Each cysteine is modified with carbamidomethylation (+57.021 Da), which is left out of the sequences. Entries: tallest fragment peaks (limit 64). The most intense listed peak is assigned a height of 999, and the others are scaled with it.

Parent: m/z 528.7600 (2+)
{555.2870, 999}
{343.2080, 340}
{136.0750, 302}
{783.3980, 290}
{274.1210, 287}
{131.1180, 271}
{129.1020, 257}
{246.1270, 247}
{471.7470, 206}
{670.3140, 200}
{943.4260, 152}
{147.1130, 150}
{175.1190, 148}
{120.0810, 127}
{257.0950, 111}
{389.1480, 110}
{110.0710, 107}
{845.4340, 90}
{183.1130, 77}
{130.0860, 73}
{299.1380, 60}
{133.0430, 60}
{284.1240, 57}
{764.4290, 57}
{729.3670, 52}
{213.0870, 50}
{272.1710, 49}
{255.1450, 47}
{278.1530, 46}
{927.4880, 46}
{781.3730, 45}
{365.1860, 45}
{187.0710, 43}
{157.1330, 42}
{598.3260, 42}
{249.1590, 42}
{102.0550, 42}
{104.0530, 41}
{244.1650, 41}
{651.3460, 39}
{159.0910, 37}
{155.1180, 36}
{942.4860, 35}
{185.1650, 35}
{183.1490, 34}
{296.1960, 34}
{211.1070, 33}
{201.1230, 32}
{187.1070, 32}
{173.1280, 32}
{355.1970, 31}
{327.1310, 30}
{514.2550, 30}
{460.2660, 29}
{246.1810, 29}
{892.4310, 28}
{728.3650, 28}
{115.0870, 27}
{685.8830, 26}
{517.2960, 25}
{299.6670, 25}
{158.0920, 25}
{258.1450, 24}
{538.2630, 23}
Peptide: ICLDPDAPR, probability 0.99
Precursor mass error: -1.4 ppm
Matched intensity: 50%
Bonds covered: 7 of 8
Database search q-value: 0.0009
Protein: Platelet basic protein (PPBP, P02775)
Taxon: Homo sapiens
Precursor neutral mass: 1055.505 Da
Residues the ladder does not order: P5-D6
Peak assignments:
y1	175.1190
y2	272.1710
y3	343.2080
y5	555.2870
y6	670.3140
y7	783.3980
y8	943.4260
b2	274.1210
y1-NH3	158.0920
y2-NH3	255.1450
y5-NH3	538.2630
a2	246.1270
internal DA	187.0710
internal DP	213.0870
internal PDA	284.1240
internal CLD	389.1480
immonium C(cam)	133.0430

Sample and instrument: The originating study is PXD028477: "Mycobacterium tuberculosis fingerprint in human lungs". Organisms in this study: Homo sapiens and Mycobacterium tuberculosis H37Rv. EBC lyophilised; 35 µg protein in 5% SDS, TCEP/chloroacetamide, S-Trap trypsin digestion; nanoLC C18 50 cm, 60 min gradient, Q Exactive HF-X DDA top12 HCD; Mascot search against human and M. tuberculosis H37Rv. Sample conditions: material: exhaled breath condensate; extract: total protein, trypsin digest. Cleavage enzyme: trypsin. Measured on Q Exactive HF-X.